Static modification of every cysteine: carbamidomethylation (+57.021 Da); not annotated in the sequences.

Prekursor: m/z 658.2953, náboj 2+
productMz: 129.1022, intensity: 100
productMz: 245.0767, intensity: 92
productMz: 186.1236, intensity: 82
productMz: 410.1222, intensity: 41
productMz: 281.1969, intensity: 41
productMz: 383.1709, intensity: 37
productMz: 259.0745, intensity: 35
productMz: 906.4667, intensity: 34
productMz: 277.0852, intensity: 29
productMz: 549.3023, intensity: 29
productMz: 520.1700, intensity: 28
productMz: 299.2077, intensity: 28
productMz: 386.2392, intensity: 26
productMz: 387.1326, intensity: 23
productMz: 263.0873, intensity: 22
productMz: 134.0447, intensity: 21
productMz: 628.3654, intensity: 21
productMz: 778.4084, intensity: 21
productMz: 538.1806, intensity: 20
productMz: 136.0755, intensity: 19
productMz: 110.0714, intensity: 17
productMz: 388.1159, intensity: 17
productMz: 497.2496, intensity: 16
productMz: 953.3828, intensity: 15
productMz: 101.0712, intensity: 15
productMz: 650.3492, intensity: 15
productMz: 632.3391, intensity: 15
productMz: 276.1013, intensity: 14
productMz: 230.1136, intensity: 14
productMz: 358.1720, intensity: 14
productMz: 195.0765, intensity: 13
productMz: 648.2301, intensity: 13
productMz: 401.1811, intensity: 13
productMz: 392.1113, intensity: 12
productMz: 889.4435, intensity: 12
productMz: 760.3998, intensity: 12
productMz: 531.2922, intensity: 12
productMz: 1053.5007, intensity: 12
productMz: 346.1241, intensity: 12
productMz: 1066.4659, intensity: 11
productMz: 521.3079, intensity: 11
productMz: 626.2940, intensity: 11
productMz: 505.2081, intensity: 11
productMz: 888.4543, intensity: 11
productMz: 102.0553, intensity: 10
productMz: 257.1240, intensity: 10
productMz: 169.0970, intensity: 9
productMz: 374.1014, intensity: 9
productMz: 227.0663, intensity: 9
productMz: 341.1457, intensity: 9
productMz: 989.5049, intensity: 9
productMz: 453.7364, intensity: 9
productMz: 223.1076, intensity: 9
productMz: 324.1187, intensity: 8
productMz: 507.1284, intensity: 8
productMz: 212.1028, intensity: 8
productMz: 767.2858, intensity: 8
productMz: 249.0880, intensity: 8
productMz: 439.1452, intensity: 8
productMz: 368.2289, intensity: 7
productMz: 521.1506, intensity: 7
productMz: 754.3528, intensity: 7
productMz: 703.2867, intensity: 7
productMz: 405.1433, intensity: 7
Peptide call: GKLSYTQQM(ox)ED
Confidence: 0.99
Mass error: -0.1 ppm | Bonds covered: 9 of 10 | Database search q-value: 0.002 | Protein: Myosin-6 (MYH6, P13533) | Position in protein: 1306-1316 | Peptide ends: one end was not made by the enzyme
Peaks accounted for:
mz,ion
134.04,y(1) +D
263.09,y(2) +E
410.12,y(3) +M(ox)
538.18,y(4) +Q
767.29,y(6) +TQ
186.12,b(2) +GK
299.21,b(3) +L
386.24,b(4) +S
549.30,b(5) +Y
650.35,b(6) +T
778.41,b(7) +Q
906.47,b(8) +Q
453.74,b(8)^2
1053.50,b(9) +M(ox)
245.08,y(2)-H2O
346.12,y(3)-CH4SO
392.11,y(3)-H2O
520.17,y(4)-H2O
521.15,y(4)-NH3
648.23,y(5)-H2O
703.29,y(6)-CH4SO
953.38,y(8)-CH4SO
1066.47,y(9)-CH4SO
169.10,b(2)-NH3
281.20,b(3)-H2O
368.23,b(4)-H2O
531.29,b(5)-H2O
632.34,b(6)-H2O
760.40,b(7)-H2O
888.45,b(8)-H2O
889.44,b(8)-NH3
989.50,b(9)-CH4SO
521.31,a(5)
626.29,parent-CH4SO^2
212.10,int(TQ-H2O)
230.11,int(TQ)
249.09,int(M(ox)E-CO)
257.12,int(QQ)
259.07,int(M(ox)E-H2O)
276.10,int(QM(ox))
277.09,int(M(ox)E)
358.17,int(TQQ)
387.13,int(QM(ox)E-H2O)
405.14,int(QM(ox)E)
505.21,int(TQQM(ox))
101.07,imm Q
102.06,imm E
136.08,imm Y

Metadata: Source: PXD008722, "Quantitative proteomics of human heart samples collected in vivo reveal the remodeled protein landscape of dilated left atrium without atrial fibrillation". The sample under study is from Homo sapiens. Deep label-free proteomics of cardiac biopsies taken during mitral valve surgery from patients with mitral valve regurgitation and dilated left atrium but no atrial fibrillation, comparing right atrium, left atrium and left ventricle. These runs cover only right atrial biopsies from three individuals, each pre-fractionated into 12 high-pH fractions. Sample details: material: right atrium biopsy; clinical group: mitral valve regurgitation; fraction: 11. The sample was digested using trypsin. Acquisition details: instrument Q Exactive, fragmentation HCD.